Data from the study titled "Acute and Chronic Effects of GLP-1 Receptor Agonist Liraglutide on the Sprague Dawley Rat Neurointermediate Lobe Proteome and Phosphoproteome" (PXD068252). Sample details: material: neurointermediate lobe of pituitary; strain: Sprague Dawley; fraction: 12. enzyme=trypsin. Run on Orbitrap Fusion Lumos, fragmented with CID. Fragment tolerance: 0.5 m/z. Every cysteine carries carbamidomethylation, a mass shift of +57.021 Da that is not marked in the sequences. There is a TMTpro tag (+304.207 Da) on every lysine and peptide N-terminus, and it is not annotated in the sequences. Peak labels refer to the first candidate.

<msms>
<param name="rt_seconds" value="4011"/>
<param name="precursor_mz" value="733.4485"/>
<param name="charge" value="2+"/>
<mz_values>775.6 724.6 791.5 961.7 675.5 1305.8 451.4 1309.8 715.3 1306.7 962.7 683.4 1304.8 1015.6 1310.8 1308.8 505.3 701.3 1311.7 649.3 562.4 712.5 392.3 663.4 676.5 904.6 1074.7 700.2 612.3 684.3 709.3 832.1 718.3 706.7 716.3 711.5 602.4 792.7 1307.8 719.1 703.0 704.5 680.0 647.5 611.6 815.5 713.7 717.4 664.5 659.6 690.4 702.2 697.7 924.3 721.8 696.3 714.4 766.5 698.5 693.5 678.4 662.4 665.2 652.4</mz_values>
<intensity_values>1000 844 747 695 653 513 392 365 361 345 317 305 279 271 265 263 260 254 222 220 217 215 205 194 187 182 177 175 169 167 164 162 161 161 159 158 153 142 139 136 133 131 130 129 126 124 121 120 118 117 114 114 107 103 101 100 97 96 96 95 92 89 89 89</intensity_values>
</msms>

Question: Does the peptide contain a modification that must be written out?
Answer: No, nothing to report.

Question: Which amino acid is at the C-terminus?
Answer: Lysine, i.e. K.

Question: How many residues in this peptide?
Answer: Peptide length = 9 residues.

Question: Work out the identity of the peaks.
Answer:
| m/z | ion |
|---|---|
| 451.4 | y1 +K |
| 791.5 | y5 |
| 904.6 | y6 +L |
| 961.7 | y7 +G |
| 1074.7 | y8 +L |
| 392.3 | b1 +S |
| 505.3 | b2 +L |
| 562.4 | b3 +G |
| 675.5 | b4 +L |
| 1015.6 | b8 |
| 647.5 | a4 |
| 704.5 | a5 |
| 724.6 | parent-H2O++ |
| 676.5 | b4 iso1 |
| 792.7 | y5 iso1 |
| 962.7 | y7 iso1 |

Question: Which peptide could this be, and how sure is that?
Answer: SLGLGPGEK (prob. 0.95)

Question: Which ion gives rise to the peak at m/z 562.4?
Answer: At m/z 562.4: b3, corresponding to the first 3 residues (SLG), charge 1+.

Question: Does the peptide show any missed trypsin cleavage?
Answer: Missed sites: 0.

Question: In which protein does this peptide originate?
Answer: S1 RNA-binding domain-containing protein 1 (Srbd1, D4A9B0), residues 952 to 960.

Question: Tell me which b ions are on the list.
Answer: b1, b2, b3, b4 and b8.